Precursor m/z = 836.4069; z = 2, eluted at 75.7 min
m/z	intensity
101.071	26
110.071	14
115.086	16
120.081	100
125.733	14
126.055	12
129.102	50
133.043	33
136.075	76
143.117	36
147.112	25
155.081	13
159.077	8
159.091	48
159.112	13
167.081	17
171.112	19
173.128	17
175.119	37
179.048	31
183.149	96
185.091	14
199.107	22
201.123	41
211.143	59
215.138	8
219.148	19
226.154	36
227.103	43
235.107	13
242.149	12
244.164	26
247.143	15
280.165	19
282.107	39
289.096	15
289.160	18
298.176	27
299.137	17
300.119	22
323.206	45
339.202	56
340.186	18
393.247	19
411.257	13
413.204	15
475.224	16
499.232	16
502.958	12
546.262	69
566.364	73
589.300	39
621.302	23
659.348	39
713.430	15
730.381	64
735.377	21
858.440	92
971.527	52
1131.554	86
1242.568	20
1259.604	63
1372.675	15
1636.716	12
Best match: DSPIQC[Carbamidomethyl]IQAIAE[Carbamidomethyl]NR (prob. 0.90)
Chemical formula: C68H114N22O25S
Mass error: -3.2 ppm
Cleavages seen: 12 of 13
Source protein: Lactotransferrin (LTF, P02788)
Residues the ladder does not order: D1-S2
Ions assigned: 101.071 Q immonium; 133.043 C(cam) immonium; 175.119 y_1; 280.165 int. SPI-18; 282.107 b_3-18; 289.160 y_2; 298.176 int. SPI; 300.119 b_3; 339.202 int. PIQ; 413.204 b_4; 475.224 y_3; 499.232 int. PIQC[Carbamidomethyl]; 546.262 y_4; 621.302 y_10-18(2+); 659.348 y_5; 730.381 y_6; 735.377 y_12(2+); 858.440 y_7; 971.527 y_8; 1131.554 y_9; 1259.604 y_10

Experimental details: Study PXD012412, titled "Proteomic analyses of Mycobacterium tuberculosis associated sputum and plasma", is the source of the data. The study's record names Mycobacterium tuberculosis and Homo sapiens. The proteins were cleaved with trypsin. Tandem mass spectra were obtained on Q Exactive by means of HCD fragmentation.